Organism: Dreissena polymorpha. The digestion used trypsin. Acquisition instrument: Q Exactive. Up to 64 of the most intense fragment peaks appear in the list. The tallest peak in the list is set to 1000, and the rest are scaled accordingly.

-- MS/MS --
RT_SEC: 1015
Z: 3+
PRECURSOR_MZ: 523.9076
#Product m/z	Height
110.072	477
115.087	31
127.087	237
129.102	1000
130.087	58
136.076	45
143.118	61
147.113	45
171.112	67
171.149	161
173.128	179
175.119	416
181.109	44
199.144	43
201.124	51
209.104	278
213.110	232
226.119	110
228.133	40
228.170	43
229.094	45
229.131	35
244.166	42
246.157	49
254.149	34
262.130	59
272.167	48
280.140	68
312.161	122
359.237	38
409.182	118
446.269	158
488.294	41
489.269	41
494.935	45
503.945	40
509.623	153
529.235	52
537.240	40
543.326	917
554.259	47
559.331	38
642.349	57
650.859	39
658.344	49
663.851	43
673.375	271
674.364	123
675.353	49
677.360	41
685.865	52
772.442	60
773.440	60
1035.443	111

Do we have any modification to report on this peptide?
Yes, it bears oxidation on M8.

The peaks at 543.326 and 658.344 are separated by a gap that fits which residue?
Measured gap 115.018 versus residue mass 115.027: a match to aspartate (D).

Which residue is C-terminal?
R (arginine).

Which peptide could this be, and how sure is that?
HAAEQNNM(ox)DPSIAR (confident, 99%)

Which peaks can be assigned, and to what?
mz,ion
175.119,y1
246.157,y2
359.237,y3
446.269,y4
543.326,y5
272.167,y5^2
658.344,y6
209.104,b2
280.140,b3
409.182,b4
537.240,b5
229.131,y2-NH3
262.130,b3-H2O
181.109,a2
173.128,internal SI-CO
201.124,internal SI
229.094,internal NN
110.072,immonium H

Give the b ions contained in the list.
b2, b3, b4 and b5.